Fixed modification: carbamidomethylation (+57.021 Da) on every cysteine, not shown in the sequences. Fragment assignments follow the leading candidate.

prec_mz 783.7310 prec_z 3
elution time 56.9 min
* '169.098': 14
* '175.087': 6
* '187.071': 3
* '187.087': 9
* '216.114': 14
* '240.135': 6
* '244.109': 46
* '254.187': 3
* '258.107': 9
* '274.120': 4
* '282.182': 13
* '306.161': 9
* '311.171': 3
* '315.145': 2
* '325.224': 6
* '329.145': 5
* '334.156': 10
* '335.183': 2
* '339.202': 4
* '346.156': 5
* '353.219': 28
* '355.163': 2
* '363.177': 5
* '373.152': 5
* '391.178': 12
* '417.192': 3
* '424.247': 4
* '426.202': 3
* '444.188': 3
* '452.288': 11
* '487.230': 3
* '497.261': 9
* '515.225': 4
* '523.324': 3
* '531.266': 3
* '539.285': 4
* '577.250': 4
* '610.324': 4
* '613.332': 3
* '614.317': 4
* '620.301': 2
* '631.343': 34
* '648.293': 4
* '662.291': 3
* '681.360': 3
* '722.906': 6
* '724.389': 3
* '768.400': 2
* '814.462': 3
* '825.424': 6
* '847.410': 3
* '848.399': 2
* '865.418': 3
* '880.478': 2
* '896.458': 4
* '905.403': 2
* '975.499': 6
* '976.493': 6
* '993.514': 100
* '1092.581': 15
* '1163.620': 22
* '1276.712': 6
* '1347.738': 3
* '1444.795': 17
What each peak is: 169.10 [int AP]; 187.07 [int AD]; 216.11 [a2]; 240.14 [int AAP]; 244.11 [b2]; 258.11 [int ADA]; 282.18 [int PAI]; 306.16 [int WF-CO]; 311.17 [int AAPA]; 329.15 [int ADAA]; 334.16 [int WF]; 339.20 [int AVPA]; 353.22 [int APAI]; 355.16 [int DAAP]; 363.18 [int PAGH]; 373.15 [int WAD]; 391.18 [b3]; 444.19 [int WADA]; 452.29 [int PAIAV]; 497.26 [y10++]; 531.27 [int PAGHPA]; 613.33 [y6-H2O]; 614.32 [y6-NH3]; 620.30 [a5]; 631.34 [y6]; 648.29 [b5]; 722.91 [y15++]; 768.40 [y7]; 825.42 [y8]; 896.46 [y9]; 905.40 [b8]; 975.50 [y10-H2O]; 976.49 [y10-NH3]; 993.51 [y10]; 1092.58 [y11]; 1163.62 [y12]; 1276.71 [y13]; 1347.74 [y14]; 1444.80 [y15]
Best match: GWFWADAAPAIAVPAGHPATTNK (confidence 0.99)
Calculated monoisotopic mass: 2348.1702 Da | Mass error: +0.4 ppm | Intensity explained: 83% | Bond coverage: 13 of 22 | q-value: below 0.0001 | Source protein: Holocytochrome c-type synthase (FUG_LOCUS768, A0A2H3FLP2) | Observed mass: 2348.171 Da

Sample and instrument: Organism(s): Fusarium graminearum. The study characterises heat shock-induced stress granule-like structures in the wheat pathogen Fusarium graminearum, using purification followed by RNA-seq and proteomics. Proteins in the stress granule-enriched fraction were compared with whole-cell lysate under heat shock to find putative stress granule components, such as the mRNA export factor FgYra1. The proteins underwent trypsin digestion. Source instrument: Q Exactive.